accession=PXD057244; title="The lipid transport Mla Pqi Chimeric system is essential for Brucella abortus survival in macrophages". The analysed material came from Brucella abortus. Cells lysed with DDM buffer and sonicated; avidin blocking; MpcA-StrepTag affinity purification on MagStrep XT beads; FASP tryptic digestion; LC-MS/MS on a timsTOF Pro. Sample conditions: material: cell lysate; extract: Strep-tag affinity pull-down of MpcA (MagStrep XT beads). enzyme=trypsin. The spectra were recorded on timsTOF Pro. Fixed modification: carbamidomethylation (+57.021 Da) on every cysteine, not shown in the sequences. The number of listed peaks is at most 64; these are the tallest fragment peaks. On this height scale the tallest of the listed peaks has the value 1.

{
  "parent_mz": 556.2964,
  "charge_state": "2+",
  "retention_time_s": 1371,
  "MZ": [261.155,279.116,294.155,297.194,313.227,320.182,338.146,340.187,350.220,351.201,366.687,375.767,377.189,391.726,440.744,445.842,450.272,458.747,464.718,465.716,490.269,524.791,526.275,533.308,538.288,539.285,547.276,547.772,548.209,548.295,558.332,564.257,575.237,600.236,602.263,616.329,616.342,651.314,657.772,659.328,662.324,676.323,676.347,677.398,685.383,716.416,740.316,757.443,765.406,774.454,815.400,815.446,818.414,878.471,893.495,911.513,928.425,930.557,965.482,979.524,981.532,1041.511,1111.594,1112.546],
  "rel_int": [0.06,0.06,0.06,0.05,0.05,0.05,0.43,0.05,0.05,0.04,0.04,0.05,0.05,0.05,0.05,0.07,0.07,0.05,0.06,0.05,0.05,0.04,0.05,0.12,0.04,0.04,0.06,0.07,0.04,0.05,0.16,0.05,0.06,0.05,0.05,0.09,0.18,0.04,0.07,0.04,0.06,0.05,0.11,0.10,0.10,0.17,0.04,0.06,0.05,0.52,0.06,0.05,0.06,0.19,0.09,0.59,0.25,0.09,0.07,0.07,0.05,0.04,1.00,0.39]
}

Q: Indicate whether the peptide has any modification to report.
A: No, none to report.

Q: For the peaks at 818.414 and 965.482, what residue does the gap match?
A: A difference of 147.068 is observed; it matches phenylalanine (F), residue mass 147.068.

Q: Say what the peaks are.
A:
y3 351.201
y4 450.272
y6 677.398
y7 774.454
y8 911.513
b3 338.146
b6 662.324
b8 818.414
b9 965.482
parent 1111.594

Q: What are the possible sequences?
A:
* AEHPNLVGFK [secure]

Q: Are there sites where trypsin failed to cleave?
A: None.

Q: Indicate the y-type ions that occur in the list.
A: y3, y4, y6, y7 and y8.

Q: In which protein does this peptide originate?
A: Dihydrodipicolinate synthase family protein (BruAb2_0940, F8WJU9), residues 155 to 164.